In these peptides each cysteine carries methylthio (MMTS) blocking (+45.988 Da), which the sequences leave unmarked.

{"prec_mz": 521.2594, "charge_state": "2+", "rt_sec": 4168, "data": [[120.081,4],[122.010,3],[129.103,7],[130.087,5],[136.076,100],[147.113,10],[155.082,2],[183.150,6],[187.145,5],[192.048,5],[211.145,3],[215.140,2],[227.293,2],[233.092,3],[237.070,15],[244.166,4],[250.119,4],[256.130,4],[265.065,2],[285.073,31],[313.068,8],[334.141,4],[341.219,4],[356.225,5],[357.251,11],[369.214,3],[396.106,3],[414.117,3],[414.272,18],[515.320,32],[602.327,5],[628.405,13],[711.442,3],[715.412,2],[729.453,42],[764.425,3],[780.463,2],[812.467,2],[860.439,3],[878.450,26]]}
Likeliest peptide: YCTITGPLK (firm, 99%)
Mods: only the fixed ones
Theoretical neutral mass: 1040.5035 Da
Intensity explained: 85%
Neutral mass: 1040.504 Da
Order taken from the database: P7-L8
Labelled peaks:
136.076,imm Y
729.453,y7
515.320,y5
285.073,a2
878.450,y8
414.272,y4
628.405,y6
357.251,y3
147.113,y1
313.068,b2
129.103,y1-H2O
183.150,internal PL-CO
187.145,internal TI-CO
130.087,y1-NH3
356.225,y7-H2O²⁺
256.130,internal TGP
211.145,internal PL
369.214,internal ITGP
396.106,b3-H2O
414.117,b3
860.439,y8-H2O
711.442,y7-H2O
215.140,internal TI
155.082,internal GP

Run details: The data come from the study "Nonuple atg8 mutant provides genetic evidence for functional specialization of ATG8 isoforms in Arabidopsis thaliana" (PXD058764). The sample material stems from Arabidopsis thaliana. Sample details: strain: Col-0; material: seedlings, 7-day-old; extract: streptavidin pull-down of biotinylated proteins, on-bead trypsin digest. The digest was prepared with trypsin. Peptides were fragmented with HCD and the spectra were recorded on Orbitrap Exploris 480.